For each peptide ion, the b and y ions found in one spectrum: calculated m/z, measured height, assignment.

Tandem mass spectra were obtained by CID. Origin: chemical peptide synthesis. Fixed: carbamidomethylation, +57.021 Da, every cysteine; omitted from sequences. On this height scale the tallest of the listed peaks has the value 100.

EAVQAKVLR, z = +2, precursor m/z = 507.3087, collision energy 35
(175.119,15) "y1",(201.087,19) "b2",
(258.187,1) "y4²⁺",(288.203,24) "y2",
(293.705,1) "y5²⁺",(300.155,8) "b3",
(314.177,1) "b6²⁺",(357.735,17) "y6²⁺",
(387.271,46) "y3",(407.269,100) "y7²⁺",
(420.253,1) "b8²⁺",(428.214,5) "b4",
(442.787,60) "y8²⁺",(515.366,45) "y4",
(586.404,74) "y5",(627.346,3) "b6",
(714.462,61) "y6",(726.414,6) "b7",
(813.531,14) "y7",(839.499,7) "b8",
(884.568,1) "y8"

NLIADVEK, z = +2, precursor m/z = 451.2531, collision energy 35
(147.113,1) "y1",(228.134,29) "b2",
(276.155,1) "y2",(337.690,1) "y6²⁺",
(341.218,25) "b3",(375.224,1) "y3",
(394.232,2) "y7²⁺",(412.255,2) "b4",
(490.251,3) "y4",(527.282,1) "b5",
(561.288,47) "y5",(626.351,1) "b6",
(674.372,100) "y6",(755.393,1) "b7",
(787.456,1) "y7"

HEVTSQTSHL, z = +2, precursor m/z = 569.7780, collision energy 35
(267.109,58) "b2",(269.161,18) "y2",
(336.669,1) "y6²⁺",(341.661,1) "b6²⁺",
(356.193,8) "y3",(366.177,17) "b3",
(387.193,1) "y7²⁺",(392.185,1) "b7²⁺",
(435.701,1) "b8²⁺",(457.241,10) "y4",
(467.225,5) "b4",(501.249,1) "y9²⁺",
(504.231,75) "b9²⁺",(554.257,2) "b5",
(585.299,2) "y5",(672.331,15) "y6",
(682.315,8) "b6",(773.379,49) "y7",
(783.363,8) "b7",(870.395,25) "b8",
(872.447,100) "y8",(1001.490,33) "y9",
(1007.454,1) "b9"

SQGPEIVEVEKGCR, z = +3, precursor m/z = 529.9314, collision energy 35
(168.078,1) "y2²⁺",(175.119,1) "y1",
(216.098,6) "b2",(260.637,1) "y4²⁺",
(273.119,1) "b3",(325.158,1) "y5²⁺",
(335.150,1) "y2",(370.172,1) "b4",
(374.692,1) "y6²⁺",(392.171,1) "y3",
(439.213,2) "y7²⁺",(488.748,2) "y8²⁺",
(499.215,1) "b5",(520.266,1) "y4",
(545.290,1) "y9²⁺",(598.812,1) "b11²⁺",
(609.811,1) "y10²⁺",(612.299,1) "b6",
(627.322,1) "b12²⁺",(649.309,1) "y5",
(658.337,9) "y11²⁺",(686.848,100) "y12²⁺",
(711.367,1) "b7",(748.377,1) "y6",
(750.877,1) "y13²⁺",(840.410,1) "b8",
(877.420,1) "y7",(939.478,1) "b9",
(976.488,1) "y8",(1068.521,1) "b10",
(1218.615,1) "y10"

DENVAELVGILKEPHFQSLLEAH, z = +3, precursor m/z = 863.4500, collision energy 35
(245.077,1) "b2",(291.666,1) "y5²⁺",
(335.182,1) "y6²⁺",(356.156,6) "y3",
(359.120,13) "b3",(399.211,6) "y7²⁺",
(458.188,12) "b4",(469.241,6) "y4",
(529.225,9) "b5",(541.275,30) "y9²⁺",
(582.325,6) "y5",(589.801,41) "y10²⁺",
(641.356,12) "b12²⁺",(654.323,10) "y11²⁺",
(658.268,11) "b6",(669.357,17) "y6",
(718.370,33) "y12²⁺",(754.404,26) "b14²⁺",
(771.352,32) "b7",(774.912,70) "y13²⁺",
(797.415,17) "y7",(822.933,28) "b15²⁺",
(831.454,40) "y14²⁺",(870.420,9) "b8",
(896.467,22) "b16²⁺",(909.499,47) "y16²⁺",
(927.442,16) "b9",(944.484,29) "y8",
(960.497,12) "b17²⁺",(966.041,64) "y17²⁺",
(1030.562,31) "y18²⁺",(1040.526,18) "b10",
(1066.081,100) "y19²⁺",(1081.542,10) "y9",
(1115.615,20) "y20²⁺",(1117.097,67) "b20²⁺",
(1153.610,20) "b11",(1172.637,36) "y21²⁺",
(1178.595,29) "y10",(1181.618,73) "b21²⁺",
(1217.137,68) "b22²⁺",(1237.158,5) "y22²⁺",
(1281.705,12) "b12",(1307.638,6) "y11",
(1410.747,25) "b13",(1435.733,1) "y12",
(1507.800,2) "b14",(1548.817,1) "y13",
(1644.859,1) "b15",(1661.901,1) "y14"

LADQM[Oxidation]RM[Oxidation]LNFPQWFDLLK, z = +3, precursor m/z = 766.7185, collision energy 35
(260.197,1) "y2",(300.155,2) "b3",
(318.192,1) "y5²⁺",(366.179,1) "b6²⁺",
(373.281,4) "y3",(411.231,1) "y6²⁺",
(428.214,1) "b4",(439.697,4) "b7²⁺",
(475.261,1) "y7²⁺",(488.308,6) "y4",
(496.239,9) "b8²⁺",(523.787,39) "y8²⁺",
(553.260,24) "b9²⁺",(575.249,2) "b5",
(597.321,20) "y9²⁺",(626.794,60) "b10²⁺",
(635.376,9) "y5",(654.343,2) "y10²⁺",
(675.321,6) "b11²⁺",(731.350,4) "b6",
(739.350,13) "b12²⁺",(784.403,1) "y12²⁺",
(821.456,21) "y6",(832.390,5) "b13²⁺",
(862.453,5) "y13²⁺",(878.386,3) "b7",
(905.924,3) "b14²⁺",(935.971,7) "y14²⁺",
(949.514,8) "y7",(963.437,4) "b15²⁺",
(991.470,7) "b8",(1000.000,5) "y15²⁺",
(1019.979,4) "b16²⁺",(1046.567,100) "y8",
(1057.514,23) "y16²⁺",(1076.521,6) "b17²⁺",
(1093.032,5) "y17²⁺",(1105.513,10) "b9",
(1193.635,15) "y9",(1252.581,22) "b10",
(1307.678,6) "y10",(1349.634,1) "b11",
(1420.762,1) "y11",(1477.693,1) "b12",
(1810.840,1) "b14"

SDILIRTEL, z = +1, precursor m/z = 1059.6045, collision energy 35
(316.150,1) "b3",(429.234,2) "b4",
(518.293,1) "y4",(542.318,1) "b5",
(631.377,1) "y5",(698.420,8) "b6",
(744.461,8) "y6",(799.467,2) "b7",
(857.545,100) "y7",(928.510,14) "b8",
(972.572,1) "y8"

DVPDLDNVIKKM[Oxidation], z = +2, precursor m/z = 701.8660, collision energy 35
(215.103,1) "b2",(294.148,2) "y2",
(312.155,1) "b3",(374.723,1) "y6²⁺",
(422.243,4) "y3",(427.182,1) "b4",
(432.236,1) "y7²⁺",(488.778,8) "y8²⁺",
(535.327,4) "y4",(540.266,1) "b5",
(546.292,1) "y9²⁺",(555.295,1) "b10²⁺",
(594.818,100) "y10²⁺",(619.343,1) "b11²⁺",
(634.396,1) "y5",(644.352,21) "y11²⁺",
(655.293,2) "b6",(748.439,10) "y6",
(769.336,1) "b7",(863.466,4) "y7",
(868.405,2) "b8",(976.550,3) "y8",
(981.489,3) "b9",(1091.577,1) "y9",
(1109.584,1) "b10",(1188.629,5) "y10",
(1237.679,3) "b11"

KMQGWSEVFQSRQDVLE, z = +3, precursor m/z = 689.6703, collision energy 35
(223.115,1) "b4²⁺",(260.143,1) "b2",
(261.145,9) "y2",(316.155,1) "b5²⁺",
(360.213,1) "y3",(380.203,1) "y6²⁺",
(388.201,1) "b3",(423.719,1) "y7²⁺",
(424.192,1) "b7²⁺",(445.223,1) "b4",
(473.726,1) "b8²⁺",(475.240,1) "y4",
(487.749,1) "y8²⁺",(547.260,1) "b9²⁺",
(561.283,1) "y9²⁺",(603.298,13) "y5",
(611.290,2) "b10²⁺",(631.302,2) "b5",
(654.806,1) "b11²⁺",(675.338,1) "y11²⁺",
(718.334,1) "b6",(718.854,1) "y12²⁺",
(732.856,3) "b12²⁺",(759.400,1) "y6",
(796.886,5) "b13²⁺",(811.894,1) "y13²⁺",
(846.432,3) "y7",(847.377,1) "b7",
(854.399,13) "b14²⁺",(903.933,59) "b15²⁺",
(904.434,84) "y15²⁺",(946.445,1) "b8",
(960.475,100) "b16²⁺",(969.954,1) "y16²⁺",
(974.490,1) "y8",(1093.514,1) "b9",
(1121.559,1) "y9",(1221.572,1) "b10",
(1308.604,1) "b11"